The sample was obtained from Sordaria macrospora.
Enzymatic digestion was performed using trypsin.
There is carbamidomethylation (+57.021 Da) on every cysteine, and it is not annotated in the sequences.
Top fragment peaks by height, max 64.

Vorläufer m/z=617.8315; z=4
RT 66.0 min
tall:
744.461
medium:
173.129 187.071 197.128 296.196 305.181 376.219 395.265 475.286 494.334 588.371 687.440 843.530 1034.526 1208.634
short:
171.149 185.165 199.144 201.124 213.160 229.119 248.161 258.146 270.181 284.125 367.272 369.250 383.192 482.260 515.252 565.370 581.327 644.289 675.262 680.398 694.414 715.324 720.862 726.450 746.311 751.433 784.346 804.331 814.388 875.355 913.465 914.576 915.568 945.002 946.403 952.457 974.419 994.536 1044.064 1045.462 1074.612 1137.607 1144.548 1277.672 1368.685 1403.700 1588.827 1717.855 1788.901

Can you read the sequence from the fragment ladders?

The precursor appears at m/z 617.8315 with charge 4+; its neutral mass is 2467.297 Da.

y ions: C-terminus first, starting mass water plus a proton (19.018):
y2 248.161: +229.143 = a gap that may be K + T (this step gives no order)
y3 305.181: +57.020 = G
y4 376.219: +71.038 = A
y5 475.286: +99.067 = V
y6 588.371: +113.085 = L/I
y7 687.440: +99.069 = V
y8 744.461: +57.021 = G
y9 843.530: +99.069 = V
y10 914.576: +71.046 = A
y11 1074.612: +160.036 = C(+57.02)
Subtract the last y ion from the whole peptide (MH+): 1393.69 = a gap, not read here

We read the b series from the N-terminus, starting from a proton (1.007):
b? 187.071: +186.064 = a gap that may be W, or A + D, or E + G (this step gives no order)
b? 284.125: +97.054 = P
b? 383.192: +99.067 = V
b? 482.260: +99.068 = V
b? 581.327: +99.067 = V
b? 680.398: +99.071 = V
b? 751.433: +71.035 = A

Given the precursor mass, the b ion at 751.433 and the y ion at 1074.612 break bonds that are 643.27 apart: a gap, not read here

So far the sequence reads <gap 186.064>PVVVVA<gap 643.27>CAVGVLVAG<gap 229.143>, with masses in place of the unread parts. Mass does not tell L from I, so L stands for either.

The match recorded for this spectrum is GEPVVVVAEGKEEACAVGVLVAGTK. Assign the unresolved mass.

186.064 = GE (calculated 186.064)
643.27 = EGKEEA (calculated 643.281)
229.143 = TK (calculated 229.143)
The whole peptide comes to 2467.299 Da, against 2467.297 measured.

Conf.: 99%
Peak identities:
  171.149 internal VV-CO
  185.165 internal VL-CO
  187.071 b2
  197.128 internal PV
  199.144 internal VV
  213.160 internal VL
  248.161 y2
  258.146 internal KE
  270.181 internal VVA
  284.125 b3
  296.196 internal PVV
  305.181 y3
  369.250 internal VVVA
  376.219 y4
  383.192 b4
  395.265 internal PVVV
  475.286 y5
  482.260 b5
  494.334 internal PVVVV
  565.370 internal PVVVVA
  581.327 b6
  588.371 y6
  680.398 b7
  687.440 y7
  726.450 y8-H2O
  744.461 y8
  751.433 b8
  843.530 y9
  914.576 y10
  1074.612 y11
  1403.700 y14
  1588.827 y16
  1717.855 y17
  1788.901 y18